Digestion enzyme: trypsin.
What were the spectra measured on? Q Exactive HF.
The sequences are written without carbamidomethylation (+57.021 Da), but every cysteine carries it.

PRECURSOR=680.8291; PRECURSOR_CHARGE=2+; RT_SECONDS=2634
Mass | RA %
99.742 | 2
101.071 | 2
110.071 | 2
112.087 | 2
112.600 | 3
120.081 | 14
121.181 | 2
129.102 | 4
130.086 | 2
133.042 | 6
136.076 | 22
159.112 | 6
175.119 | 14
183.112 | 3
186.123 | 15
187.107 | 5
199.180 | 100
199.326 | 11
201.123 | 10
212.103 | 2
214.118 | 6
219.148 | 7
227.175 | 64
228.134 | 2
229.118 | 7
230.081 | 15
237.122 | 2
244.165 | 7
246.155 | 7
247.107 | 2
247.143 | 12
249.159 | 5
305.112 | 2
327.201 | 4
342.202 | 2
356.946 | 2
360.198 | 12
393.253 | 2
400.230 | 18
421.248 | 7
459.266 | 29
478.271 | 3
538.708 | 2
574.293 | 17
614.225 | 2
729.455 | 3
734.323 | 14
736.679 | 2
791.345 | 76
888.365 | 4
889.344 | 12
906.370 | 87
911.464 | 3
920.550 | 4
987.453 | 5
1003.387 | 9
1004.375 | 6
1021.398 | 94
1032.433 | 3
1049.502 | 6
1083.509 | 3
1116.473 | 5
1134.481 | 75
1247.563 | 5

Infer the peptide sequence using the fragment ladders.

Precursor neutral mass is 1359.644 Da (m/z 680.8291, charge state 2+).

y ladder, starting at 19.018 for water plus a proton, read from the C-terminus:
y1 175.119: +156.101 = R
y2 246.155: +71.036 = A
y3 360.198: +114.043 = N
y4 459.266: +99.068 = V
y5 574.293: +115.027 = D
y6 734.323: +160.030 = C(+57.02)
y7 791.345: +57.022 = G
y8 906.370: +115.025 = a mass that would fit D
y9 1021.398: +115.028 = D
y10 1134.481: +113.083 = L/I
y11 1247.563: +113.082 = L/I
What is left from the last y ion to MH+: 113.09 = L/I

Together the steps give LLLD(115.025 Da)GCDVNAR, with each open stretch written as its mass. Read L as L or I.

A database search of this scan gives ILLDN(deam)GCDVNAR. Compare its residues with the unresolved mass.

115.025 = N(deam) (calculated 115.027)
Calculated mass 1359.645 Da; observed 1359.644 Da.

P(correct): 99%
Peak identities: 112.087: imm. R-NH3, 133.042: imm. C(cam), 175.119: y(1), 186.123: internal VN-CO, 199.180: a(2), 201.123: internal LD-CO, 214.118: internal VN, 227.175: b(2), 229.118: internal LD, 246.155: y(2), 342.202: internal LLD, 360.198: y(3), 459.266: y(4), 574.293: y(5), 734.323: y(6), 791.345: y(7), 888.365: y(8)-H2O, 889.344: y(8)-NH3, 906.370: y(8), 1003.387: y(9)-H2O, 1004.375: y(9)-NH3, 1021.398: y(9), 1116.473: y(10)-H2O, 1134.481: y(10), 1247.563: y(11)